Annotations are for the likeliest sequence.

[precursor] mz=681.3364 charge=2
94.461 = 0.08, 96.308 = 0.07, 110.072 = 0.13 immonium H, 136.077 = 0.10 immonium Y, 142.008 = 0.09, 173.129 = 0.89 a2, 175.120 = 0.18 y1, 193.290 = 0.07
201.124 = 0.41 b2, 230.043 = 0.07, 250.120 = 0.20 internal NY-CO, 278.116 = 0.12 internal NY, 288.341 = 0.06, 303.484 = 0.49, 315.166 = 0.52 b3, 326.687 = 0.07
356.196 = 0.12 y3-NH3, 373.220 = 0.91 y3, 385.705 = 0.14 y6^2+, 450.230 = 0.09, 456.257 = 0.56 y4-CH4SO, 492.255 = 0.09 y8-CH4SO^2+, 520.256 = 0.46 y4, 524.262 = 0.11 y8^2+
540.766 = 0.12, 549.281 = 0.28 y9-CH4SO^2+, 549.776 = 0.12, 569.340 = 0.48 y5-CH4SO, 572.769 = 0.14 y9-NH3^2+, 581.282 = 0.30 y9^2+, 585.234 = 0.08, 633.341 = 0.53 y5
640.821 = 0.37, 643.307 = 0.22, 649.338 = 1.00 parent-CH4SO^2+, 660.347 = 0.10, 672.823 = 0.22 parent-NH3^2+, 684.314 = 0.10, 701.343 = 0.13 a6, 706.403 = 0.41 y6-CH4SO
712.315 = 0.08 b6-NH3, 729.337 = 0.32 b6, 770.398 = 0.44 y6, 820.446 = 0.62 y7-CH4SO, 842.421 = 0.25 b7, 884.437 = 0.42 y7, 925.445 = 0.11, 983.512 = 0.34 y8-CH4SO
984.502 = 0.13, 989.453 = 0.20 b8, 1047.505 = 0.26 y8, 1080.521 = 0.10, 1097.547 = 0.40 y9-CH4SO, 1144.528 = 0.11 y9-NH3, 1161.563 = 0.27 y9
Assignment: SLNYNHLM[Oxidation]PTR
Confidence: high, 99%
Modifications: oxidation on M8
Molecular formula: C58H92N18O18S
Explained intensity: 83%
Backbone bonds with an ion: 8 of 10
Source protein: 60S ribosomal protein L27 (RpL27, Q9VBN5)
Location: 74-84
Stretches of unproven order: S1-L2, P9-T10

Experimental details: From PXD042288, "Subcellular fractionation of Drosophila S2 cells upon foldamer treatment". The sample was prepared from Drosophila melanogaster. Conditions of this sample: material: cultured cells; medium: Schneider's Drosophila medium; time: 48 h. The enzyme used for digestion was trypsin. The fragmentation method was HCD, and the measurements were made on Q Exactive HF.